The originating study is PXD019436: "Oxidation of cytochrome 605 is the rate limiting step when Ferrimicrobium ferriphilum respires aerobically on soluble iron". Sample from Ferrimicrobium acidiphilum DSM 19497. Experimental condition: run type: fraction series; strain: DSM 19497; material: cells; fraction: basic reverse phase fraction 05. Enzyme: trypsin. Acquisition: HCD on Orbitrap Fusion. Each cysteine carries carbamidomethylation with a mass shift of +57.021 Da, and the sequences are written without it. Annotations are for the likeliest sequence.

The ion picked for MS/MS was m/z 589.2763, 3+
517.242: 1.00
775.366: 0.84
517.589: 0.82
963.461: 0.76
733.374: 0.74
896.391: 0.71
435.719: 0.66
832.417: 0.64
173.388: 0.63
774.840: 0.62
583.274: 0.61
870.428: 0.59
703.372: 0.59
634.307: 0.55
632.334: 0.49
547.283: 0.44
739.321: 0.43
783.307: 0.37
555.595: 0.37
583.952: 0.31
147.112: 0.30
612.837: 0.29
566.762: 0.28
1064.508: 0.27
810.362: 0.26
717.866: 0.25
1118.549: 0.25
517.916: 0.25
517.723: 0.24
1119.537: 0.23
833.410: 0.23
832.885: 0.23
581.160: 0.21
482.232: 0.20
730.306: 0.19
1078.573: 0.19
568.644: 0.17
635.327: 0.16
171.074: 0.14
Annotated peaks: 775.366 = y13++ | 733.374 = y7+ | 896.391 = b7+ | 435.719 = y8++ | 774.840 = b13++ | 583.274 = parent-H2O+++ | 870.428 = y8+ | 634.307 = y6+ | 739.321 = b12++ | 783.307 = b6+ | 555.595 = y14+++ | 147.112 = y1+ | 566.762 = b9++ | 810.362 = b14++ | 717.866 = y12++ | 832.885 = y14++ | 730.306 = b12-H2O++
Suggested sequence: TDDHQWIHVDTEAAK
How sure: very high, 99%
Other contenders: nothing close
Modifications: none
Formula: C76H112N22O27
Error: +0.2 ppm
Matched intensity: 48%
Backbone bonds with an ion: 10 of 14
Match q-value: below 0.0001
Species: Ferrimicrobium acidiphilum
Observed mass: 1764.807 Da